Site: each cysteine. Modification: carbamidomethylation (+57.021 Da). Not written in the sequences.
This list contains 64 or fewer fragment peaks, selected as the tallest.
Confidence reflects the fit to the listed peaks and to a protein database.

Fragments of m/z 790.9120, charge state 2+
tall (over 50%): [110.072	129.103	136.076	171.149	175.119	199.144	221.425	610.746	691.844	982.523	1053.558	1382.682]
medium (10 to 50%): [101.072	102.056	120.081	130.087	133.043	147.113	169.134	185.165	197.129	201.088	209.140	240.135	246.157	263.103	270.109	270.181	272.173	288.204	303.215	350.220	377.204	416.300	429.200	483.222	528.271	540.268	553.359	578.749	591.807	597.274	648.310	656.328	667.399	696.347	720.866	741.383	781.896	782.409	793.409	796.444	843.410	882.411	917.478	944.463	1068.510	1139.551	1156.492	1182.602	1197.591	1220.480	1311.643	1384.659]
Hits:
#1 VVAEEAWENHLKR | 99%
Mods: none
Mass error: -0.8 ppm
Backbone bonds with an ion: 12 of 12
Order not fixed by the main ion series: none
Annotation:
- y1, 175.119
- y2, 303.215
- y3, 416.300
- y4, 553.359
- y5, 667.399
- y6, 796.444
- y7, 982.523
- y8, 1053.558
- y9, 1182.602
- y9++, 591.807
- y10, 1311.643
- y10++, 656.328
- y11, 1382.682
- y11++, 691.844
- y12++, 741.383
- b2, 199.144
- b3, 270.181
- b5, 528.271
- a2, 171.149
- precursor-NH3++, 782.409
- internal AE, 201.088
- internal VAEE, 429.200
- E immonium, 102.056
- H immonium, 110.072

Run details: Material from Homo sapiens was analysed. The sample: material: kidney tissue; method: LC-MS/MS, Q Exactive HF. Peptides were produced with trypsin as the protease. Fragmentation used: HCD.